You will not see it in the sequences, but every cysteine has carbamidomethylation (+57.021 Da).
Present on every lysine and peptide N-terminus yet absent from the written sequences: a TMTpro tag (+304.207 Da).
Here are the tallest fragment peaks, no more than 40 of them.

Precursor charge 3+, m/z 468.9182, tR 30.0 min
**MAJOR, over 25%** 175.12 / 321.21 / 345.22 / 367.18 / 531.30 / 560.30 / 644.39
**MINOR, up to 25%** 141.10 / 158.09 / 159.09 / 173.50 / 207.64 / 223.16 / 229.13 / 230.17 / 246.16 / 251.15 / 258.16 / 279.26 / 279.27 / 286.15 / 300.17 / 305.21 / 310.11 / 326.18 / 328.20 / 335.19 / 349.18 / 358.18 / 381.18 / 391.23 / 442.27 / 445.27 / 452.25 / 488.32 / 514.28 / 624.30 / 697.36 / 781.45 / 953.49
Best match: M[Oxidation]GDHLWVAR (very high)
Chemical formula: C56[13C]7H98N16[15N]2O16S
Mass error: +1.7 ppm
Share of listed intensity explained: 65%
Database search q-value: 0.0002
From protein: Glutamine synthetase (Glul, P09606)
Protein's organism: Rattus norvegicus
Explained peaks:
158.09,y1-NH3
159.09,imm. W
175.12,y1
223.16,HL-CO internal
229.13,y2-NH3
246.16,y2
251.15,HL internal
258.16,WV-CO internal
286.15,WV internal
300.17,LW internal
305.21,cleaved tag
310.11,GDH internal
328.20,y3-NH3
345.22,y3
381.18,b4²⁺
391.23,y6²⁺
445.27,b2-CH4SO
452.25,b1
514.28,y4-NH3
531.30,y4
560.30,b3-CH4SO
624.30,b3
644.39,y5
697.36,b4-CH4SO
781.45,y6
953.49,y8

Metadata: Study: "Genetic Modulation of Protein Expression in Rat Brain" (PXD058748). The sample under study is from Rattus norvegicus. Protein cleavage by trypsin. Data were collected with HCD fragmentation on Orbitrap Fusion.